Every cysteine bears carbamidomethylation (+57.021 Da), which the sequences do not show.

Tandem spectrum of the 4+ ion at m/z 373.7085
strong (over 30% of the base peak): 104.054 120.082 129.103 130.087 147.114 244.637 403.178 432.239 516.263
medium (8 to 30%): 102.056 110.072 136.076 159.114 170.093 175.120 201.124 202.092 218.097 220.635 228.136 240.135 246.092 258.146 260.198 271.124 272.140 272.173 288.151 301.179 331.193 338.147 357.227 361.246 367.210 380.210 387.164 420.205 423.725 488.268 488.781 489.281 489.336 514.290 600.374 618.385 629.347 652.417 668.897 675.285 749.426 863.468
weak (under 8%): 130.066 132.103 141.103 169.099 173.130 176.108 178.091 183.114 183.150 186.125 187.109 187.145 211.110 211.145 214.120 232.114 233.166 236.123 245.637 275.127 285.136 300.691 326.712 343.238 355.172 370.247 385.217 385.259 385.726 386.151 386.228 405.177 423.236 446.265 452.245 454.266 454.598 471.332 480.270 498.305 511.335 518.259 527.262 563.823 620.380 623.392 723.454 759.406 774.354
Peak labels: 147.114 y1 +K | 260.198 y2 +L | 361.246 y3 +T | 618.385 y5 +EK | 749.426 y6 +M | 863.468 y7 +N | 432.239 y7²⁺ | 488.781 y8²⁺ +L | 454.266 y11³⁺ +RDI | 288.151 b2 +MR | 403.178 b3 +D | 202.092 b3²⁺ | 516.263 b4 +I | 629.347 b5 +L | 129.103 y1-H2O | 130.087 y1-NH3 | 343.238 y3-H2O | 471.332 y4-H2O | 600.374 y5-H2O | 300.691 y5-H2O²⁺ | 423.236 y7-H2O²⁺ | 423.725 y7-NH3²⁺ | 480.270 y8-NH3²⁺ | 271.124 b2-NH3 | 386.151 b3-NH3 | 488.268 a4 | 218.097 int(NM-CO) | 228.136 int(LN) | 240.135 int(EK-H2O) | 246.092 int(NM) | 258.146 int(EK) | 498.305 int(RDIL) | 102.056 imm E | 104.054 imm M | 454.598 y11³⁺ iso1
Candidates:
- MRDILNMEKTLK (0.99)
Mods: none
Precursor mass error: +6.7 ppm
Matched intensity: 52%
Stretches of unproven order: E8-K9

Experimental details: Sample from Homo sapiens. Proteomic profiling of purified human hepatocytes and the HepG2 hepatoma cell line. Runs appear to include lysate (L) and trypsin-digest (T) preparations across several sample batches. Recorded for this sample: method: Q Exactive, LC-MS/MS. Peptides were produced with trypsin as the protease. The peptide ions were fragmented by HCD.